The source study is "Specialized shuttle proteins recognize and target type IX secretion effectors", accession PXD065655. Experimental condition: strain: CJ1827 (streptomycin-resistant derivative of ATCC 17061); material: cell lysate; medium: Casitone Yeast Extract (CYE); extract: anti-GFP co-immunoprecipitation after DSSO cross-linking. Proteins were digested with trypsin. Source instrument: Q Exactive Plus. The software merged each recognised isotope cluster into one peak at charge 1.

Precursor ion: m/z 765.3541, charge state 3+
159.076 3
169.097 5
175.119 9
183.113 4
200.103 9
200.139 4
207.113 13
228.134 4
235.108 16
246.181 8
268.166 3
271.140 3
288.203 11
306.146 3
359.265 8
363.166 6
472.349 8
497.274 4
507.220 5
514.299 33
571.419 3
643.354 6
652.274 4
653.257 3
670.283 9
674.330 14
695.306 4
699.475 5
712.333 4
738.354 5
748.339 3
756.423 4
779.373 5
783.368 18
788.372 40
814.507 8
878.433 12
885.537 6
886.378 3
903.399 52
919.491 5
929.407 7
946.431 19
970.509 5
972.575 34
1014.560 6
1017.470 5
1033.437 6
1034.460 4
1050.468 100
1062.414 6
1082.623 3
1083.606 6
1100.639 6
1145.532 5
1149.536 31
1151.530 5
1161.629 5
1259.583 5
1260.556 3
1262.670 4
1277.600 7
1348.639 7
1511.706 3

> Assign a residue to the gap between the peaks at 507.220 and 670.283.
Taking the difference yields 163.063, in agreement with tyrosine (Y), residue mass 163.063.

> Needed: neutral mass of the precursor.
The expression (m/z − 1.00728) × 3 evaluates to 2293.040 Da.

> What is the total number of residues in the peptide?
Residue count: 19.

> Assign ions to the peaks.
175.119 = y1 | 288.203 = y2 | 514.299 = y4 | 674.330 = y5 | 788.372 = y6 | 903.399 = y7 | 1050.468 = y8 | 1149.536 = y9 | 1277.600 = y10 | 1348.639 = y11 | 1511.706 = y12 | 235.108 = b2 | 306.146 = b3 | 507.220 = b5 | 670.283 = b6 | 783.368 = b7 | 946.431 = b8 | 1017.470 = b9 | 1145.532 = b10 | 497.274 = y4-NH3 | 886.378 = y7-NH3 | 1033.437 = y8-NH3 | 1259.583 = y10-H2O | 652.274 = b6-H2O | 653.257 = b6-NH3 | 929.407 = b8-NH3 | 207.113 = a2 | 159.076 = internal AS | 200.103 = internal AQ | 200.139 = internal QV-CO | 228.134 = internal QV | 363.166 = internal YAQ

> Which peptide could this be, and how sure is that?
YAASNYLYAQVFDNC[+57.0215]PELR 99%

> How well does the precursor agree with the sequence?
The theoretical m/z is 765.3564, which gives an error of -3.0 ppm.

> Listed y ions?
y1, y2, y4, y5, y6, y7, y8, y9, y10, y11 and y12.

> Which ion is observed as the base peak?
m/z 1050.468 = y8; the last 8 residues (FDNCPELR), charge 1+.

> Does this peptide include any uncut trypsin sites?
The peptide contains none.